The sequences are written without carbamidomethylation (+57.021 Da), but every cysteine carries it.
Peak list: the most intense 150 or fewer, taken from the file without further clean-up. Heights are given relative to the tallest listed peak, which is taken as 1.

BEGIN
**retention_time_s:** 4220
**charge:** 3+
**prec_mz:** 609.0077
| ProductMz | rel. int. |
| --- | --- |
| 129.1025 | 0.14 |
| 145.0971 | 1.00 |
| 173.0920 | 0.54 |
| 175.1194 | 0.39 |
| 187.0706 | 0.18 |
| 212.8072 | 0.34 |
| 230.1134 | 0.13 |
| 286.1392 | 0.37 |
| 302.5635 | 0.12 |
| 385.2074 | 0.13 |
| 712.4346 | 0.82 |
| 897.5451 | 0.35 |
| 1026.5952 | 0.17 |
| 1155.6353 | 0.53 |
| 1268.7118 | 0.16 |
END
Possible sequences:
1. TAGEVVIEEGKPLLVDR (confidence 99%)
Modified residues: none
Calculated mass: 1823.9993 Da
Matched intensity: 89%
Bonds covered: 8 of 16
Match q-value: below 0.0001
From protein: Carbamoyl phosphate synthase large chain (carB, A0AAJ5VEA5)
Protein positions: 738-754
Neutral mass: 1824.001 Da
Order not fixed by the main ion series: T1-A2, E4-V6, G10-K11, P12-D16
Peak assignments: y1+ 175.1194; y6+ 712.4346; y8+ 897.5451; y9+ 1026.5952; y10+ 1155.6353; y11+ 1268.7118; b2+ 173.0920; b3+ 230.1134; a2+ 145.0971; GE internal 187.0706; GEV internal 286.1392; GEVV internal 385.2074

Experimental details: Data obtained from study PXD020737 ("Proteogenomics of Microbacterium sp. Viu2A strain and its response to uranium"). The sample material stems from Microbacterium sp. Sample conditions: strain: Viu2A. Proteolysis: trypsin. Instrument: Q Exactive HF.